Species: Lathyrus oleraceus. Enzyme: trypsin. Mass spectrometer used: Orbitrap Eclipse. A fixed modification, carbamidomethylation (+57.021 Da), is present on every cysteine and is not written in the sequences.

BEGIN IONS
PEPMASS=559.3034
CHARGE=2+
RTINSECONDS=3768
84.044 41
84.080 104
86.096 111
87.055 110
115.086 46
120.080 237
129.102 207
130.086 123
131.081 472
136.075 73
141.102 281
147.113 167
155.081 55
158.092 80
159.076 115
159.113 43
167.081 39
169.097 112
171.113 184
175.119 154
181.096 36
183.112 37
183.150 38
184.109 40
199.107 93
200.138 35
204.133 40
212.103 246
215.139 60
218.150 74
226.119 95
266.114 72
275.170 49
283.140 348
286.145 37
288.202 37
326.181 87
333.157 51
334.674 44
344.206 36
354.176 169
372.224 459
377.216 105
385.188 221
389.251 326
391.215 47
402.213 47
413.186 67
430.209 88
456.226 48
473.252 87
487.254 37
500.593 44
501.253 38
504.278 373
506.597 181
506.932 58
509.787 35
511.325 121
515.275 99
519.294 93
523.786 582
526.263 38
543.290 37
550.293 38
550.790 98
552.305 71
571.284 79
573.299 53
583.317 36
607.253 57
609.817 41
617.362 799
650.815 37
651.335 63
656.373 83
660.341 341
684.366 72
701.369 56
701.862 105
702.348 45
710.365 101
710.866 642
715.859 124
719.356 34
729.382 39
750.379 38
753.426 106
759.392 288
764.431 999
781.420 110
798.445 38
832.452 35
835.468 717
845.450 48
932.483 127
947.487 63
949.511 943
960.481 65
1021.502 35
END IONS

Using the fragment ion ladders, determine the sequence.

The neutral mass calculated from the precursor m/z 559.3034 and charge 2+ is 1116.592 Da.

From a start of water plus a proton (19.018), the y ions read from the C-terminal end:
y1 175.119: +156.101 = R
y2 288.202: +113.083 = L/I
y3 389.251: +101.049 = T
y4 504.278: +115.027 = D
y5 617.362: +113.084 = L/I
y6 764.431: +147.069 = F
y7 835.468: +71.037 = A
y8 949.511: +114.043 = N
End of the y ladder to MH+: 168.09 = a gap that may be A + P (this step gives no order)

b series, N-terminal end first, starting from the mass of a proton (1.007):
b2 169.097: +168.090 = a gap that may be A + P (this step gives no order)
b3 283.140: +114.043 = N
b4 354.176: +71.036 = A

Sequence with mass gaps: [gap 168.090]NAFLDTLR. I and L are not distinguished.

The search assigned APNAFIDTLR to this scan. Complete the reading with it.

Gap 168.090 -> AP (168.090)
Peptide mass: 1116.593 Da (calculated).

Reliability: firm
Assignments: {"86.096": "Imm-L/I", "87.055": "Imm-N", "120.080": "Imm-F", "141.102": "a2", "158.092": "y1-NH3", "169.097": "b2", "175.119": "y1", "184.109": "internal PN-CO", "212.103": "internal PN", "215.139": "internal TL", "266.114": "b3-NH3", "283.140": "b3", "288.202": "y2", "326.181": "a4", "333.157": "internal NAF", "354.176": "b4", "372.224": "y3-NH3", "389.251": "y3", "430.209": "internal PNAF", "487.254": "y4-NH3", "504.278": "y4", "515.275": "y9-NH3(2+)", "523.786": "y9(2+)", "543.290": "internal PNAFI", "550.790": "precursor-NH3(2+)", "617.362": "y5", "764.431": "y6", "835.468": "y7", "932.483": "y8-NH3", "949.511": "y8"}